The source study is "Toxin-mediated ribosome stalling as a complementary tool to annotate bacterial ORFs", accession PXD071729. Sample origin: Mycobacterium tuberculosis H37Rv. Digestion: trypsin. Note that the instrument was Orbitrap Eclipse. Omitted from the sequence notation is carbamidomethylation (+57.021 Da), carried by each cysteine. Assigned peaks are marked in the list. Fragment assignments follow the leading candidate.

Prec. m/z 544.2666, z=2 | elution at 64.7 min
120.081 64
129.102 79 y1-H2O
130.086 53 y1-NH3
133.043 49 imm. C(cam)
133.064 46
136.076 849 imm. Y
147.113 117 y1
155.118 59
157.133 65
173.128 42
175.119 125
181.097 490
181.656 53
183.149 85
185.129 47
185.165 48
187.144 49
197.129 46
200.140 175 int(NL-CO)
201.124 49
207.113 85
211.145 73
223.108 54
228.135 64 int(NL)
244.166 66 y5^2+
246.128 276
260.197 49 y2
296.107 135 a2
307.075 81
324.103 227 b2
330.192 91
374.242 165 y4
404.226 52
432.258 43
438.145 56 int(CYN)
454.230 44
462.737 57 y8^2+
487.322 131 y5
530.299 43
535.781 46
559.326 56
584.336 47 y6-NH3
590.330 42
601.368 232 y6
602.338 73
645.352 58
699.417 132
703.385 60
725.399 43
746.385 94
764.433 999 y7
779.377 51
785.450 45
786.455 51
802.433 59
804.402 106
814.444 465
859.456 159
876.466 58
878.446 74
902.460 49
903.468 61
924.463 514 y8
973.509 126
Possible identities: {"YCYNLGGIK": "99%"}
Calculated monoisotopic mass: 1086.5168 Da | Bonds covered: 7 of 8 | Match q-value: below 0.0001 | From protein: Possible arylsulfatase AtsD (Aryl-sulfate sulphohydrolase) (Arylsulphatase) (atsD, I6XVW9) | Residues: 661-669 | Precursor neutral mass: 1086.519 Da | Residues the ladder does not order: none